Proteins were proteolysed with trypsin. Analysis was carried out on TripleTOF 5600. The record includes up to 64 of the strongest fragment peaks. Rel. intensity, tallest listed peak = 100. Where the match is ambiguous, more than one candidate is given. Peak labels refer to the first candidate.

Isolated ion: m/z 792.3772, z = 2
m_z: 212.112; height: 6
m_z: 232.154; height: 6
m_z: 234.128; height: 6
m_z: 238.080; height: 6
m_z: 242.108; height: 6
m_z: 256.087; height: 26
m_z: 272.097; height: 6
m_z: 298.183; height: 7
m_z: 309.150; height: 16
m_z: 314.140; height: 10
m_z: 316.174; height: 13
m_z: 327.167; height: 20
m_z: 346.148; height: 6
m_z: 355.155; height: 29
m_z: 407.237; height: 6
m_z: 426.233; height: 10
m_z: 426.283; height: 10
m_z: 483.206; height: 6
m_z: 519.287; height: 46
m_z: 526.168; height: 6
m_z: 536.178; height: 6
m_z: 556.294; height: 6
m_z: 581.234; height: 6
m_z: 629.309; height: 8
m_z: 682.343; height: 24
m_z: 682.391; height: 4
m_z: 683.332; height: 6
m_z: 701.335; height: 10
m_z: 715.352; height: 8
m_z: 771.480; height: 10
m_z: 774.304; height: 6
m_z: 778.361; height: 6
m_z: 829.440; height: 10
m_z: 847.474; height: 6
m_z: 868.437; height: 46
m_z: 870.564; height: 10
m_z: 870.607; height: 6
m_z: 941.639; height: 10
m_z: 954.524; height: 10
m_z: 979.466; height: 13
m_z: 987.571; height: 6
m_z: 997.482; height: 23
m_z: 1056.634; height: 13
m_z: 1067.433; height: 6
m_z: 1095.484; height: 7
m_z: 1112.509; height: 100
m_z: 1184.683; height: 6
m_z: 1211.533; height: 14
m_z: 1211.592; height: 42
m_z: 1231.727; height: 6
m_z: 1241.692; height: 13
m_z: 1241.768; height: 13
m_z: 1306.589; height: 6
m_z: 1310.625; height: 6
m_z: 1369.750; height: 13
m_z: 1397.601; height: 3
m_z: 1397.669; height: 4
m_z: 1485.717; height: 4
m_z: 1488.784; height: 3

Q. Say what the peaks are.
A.
m/z 519.287: y5
m/z 682.343: y6
m/z 868.437: y7
m/z 997.482: y8
m/z 1112.509: y9
m/z 1211.592: y10
m/z 1310.625: y11
m/z 1397.669: y12
m/z 979.466: y8-H2O
m/z 1095.484: y9-NH3
m/z 355.155: b4-H2O

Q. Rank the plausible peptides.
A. EGSVVDEWYSLSGR, probability 90%

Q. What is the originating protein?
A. Toll-interacting protein B (tollipb, Q4LBC7), residues 144 to 157 (other genes whose proteins hold it: 2).

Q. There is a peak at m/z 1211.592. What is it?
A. m/z: 1211.592 | Ion: y10 | Description: the last 10 residues (VDEWYSLSGR), charge 1+

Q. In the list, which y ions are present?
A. y5, y6, y7, y8, y9, y10, y11 and y12.